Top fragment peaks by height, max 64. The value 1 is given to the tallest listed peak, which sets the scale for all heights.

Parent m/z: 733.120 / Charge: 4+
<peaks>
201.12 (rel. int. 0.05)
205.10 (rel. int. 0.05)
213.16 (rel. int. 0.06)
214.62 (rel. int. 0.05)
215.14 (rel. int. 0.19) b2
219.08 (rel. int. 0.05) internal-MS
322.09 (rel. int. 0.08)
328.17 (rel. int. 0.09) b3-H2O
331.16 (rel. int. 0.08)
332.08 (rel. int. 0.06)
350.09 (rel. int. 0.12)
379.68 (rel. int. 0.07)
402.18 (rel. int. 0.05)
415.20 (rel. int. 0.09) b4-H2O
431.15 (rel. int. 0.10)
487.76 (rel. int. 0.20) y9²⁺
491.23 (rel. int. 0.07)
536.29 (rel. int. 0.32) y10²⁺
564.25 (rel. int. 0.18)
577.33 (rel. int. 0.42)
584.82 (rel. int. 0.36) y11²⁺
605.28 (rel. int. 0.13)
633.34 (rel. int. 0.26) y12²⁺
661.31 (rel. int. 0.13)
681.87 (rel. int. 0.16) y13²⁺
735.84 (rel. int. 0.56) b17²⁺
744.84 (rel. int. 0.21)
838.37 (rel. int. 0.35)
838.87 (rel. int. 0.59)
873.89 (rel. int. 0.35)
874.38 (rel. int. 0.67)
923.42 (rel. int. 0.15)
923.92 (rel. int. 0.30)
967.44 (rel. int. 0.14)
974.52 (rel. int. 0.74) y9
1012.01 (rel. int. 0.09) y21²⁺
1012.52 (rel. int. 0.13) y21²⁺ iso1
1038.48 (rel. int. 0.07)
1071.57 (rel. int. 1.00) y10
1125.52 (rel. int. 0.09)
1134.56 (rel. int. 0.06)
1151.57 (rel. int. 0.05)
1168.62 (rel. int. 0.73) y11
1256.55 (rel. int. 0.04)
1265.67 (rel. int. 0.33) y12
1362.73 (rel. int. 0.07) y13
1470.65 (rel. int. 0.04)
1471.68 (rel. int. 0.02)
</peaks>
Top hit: LTMSAGGFAAPGHSAGGPPPPPPPLGPHSNR
Certainty: 90%
Mods: none
Chemical formula: C130H197N39O37S
Theoretical neutral mass: 2928.4453 Da
Matched intensity: 53%
Bonds covered: 8 of 30
From protein: Probable E3 ubiquitin-protein ligase IRF2BPL (Irf2bpl, Q8K3X4)
Species: Mus musculus
Order not shown by the fragments: L1-T2, M3-A10, P11-G17, P23-R31

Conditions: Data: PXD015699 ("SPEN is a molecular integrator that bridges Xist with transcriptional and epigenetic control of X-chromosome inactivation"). This sample is of Mus musculus origin. Sample details: material: nuclear extract; extract: GFP-trap immunoprecipitate. Peptides were produced with trypsin as the protease. The spectra come from Q Exactive HF-X, and fragmentation was by HCD.